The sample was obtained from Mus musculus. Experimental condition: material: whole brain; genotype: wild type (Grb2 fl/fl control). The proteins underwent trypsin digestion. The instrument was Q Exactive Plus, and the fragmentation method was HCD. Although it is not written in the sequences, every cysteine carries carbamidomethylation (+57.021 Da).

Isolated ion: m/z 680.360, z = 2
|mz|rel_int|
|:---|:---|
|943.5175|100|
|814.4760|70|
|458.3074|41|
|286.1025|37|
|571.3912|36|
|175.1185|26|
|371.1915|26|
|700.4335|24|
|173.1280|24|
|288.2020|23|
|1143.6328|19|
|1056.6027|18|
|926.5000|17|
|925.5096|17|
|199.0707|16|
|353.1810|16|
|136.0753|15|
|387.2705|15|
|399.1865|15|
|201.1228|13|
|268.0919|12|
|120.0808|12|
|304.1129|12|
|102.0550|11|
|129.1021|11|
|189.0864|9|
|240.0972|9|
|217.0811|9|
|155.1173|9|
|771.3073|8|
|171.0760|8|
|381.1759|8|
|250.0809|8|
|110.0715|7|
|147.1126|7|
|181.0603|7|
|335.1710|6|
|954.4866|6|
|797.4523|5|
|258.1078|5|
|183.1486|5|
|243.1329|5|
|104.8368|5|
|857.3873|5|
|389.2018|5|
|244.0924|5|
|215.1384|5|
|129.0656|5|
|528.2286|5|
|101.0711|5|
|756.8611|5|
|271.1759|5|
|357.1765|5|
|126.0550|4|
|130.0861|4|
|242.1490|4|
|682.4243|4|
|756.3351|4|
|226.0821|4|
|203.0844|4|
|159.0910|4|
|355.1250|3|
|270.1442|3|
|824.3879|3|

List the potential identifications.
ESSIENEIAVLR
ID confidence: firm

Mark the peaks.
a1+ at 102.0550, internal-SI-CO at 173.1280, y1+ at 175.1185, a2+ at 189.0864, b2-H2O+ at 199.0707, internal-SI at 201.1228, internal-IE-CO at 215.1384, b2+ at 217.0811, internal-EN-H2O at 226.0821, internal-IE at 243.1329, internal-EN at 244.0924, y2-NH3+ at 271.1759, b3-H2O+ at 286.1025, y2+ at 288.2020, b3+ at 304.1129, internal-IEN at 357.1765, y3+ at 387.2705, b4-H2O+ at 399.1865, y4+ at 458.3074, b5-H2O+ at 528.2286, y5+ at 571.3912, y6-H2O+ at 682.4243, y6+ at 700.4335, b7-H2O+ at 771.3073, y7-NH3+ at 797.4523, y7+ at 814.4760, y8-H2O+ at 925.5096, y8-NH3+ at 926.5000, y8+ at 943.5175, y9+ at 1056.6027, y10+ at 1143.6328

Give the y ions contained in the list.
y1, y2, y3, y4, y5, y6, y7, y8, y9 and y10.

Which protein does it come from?
Calcium/calmodulin-dependent protein kinase type 1D (Camk1d, Q8BW96), residues 63 to 74.

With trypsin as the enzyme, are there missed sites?
No, none.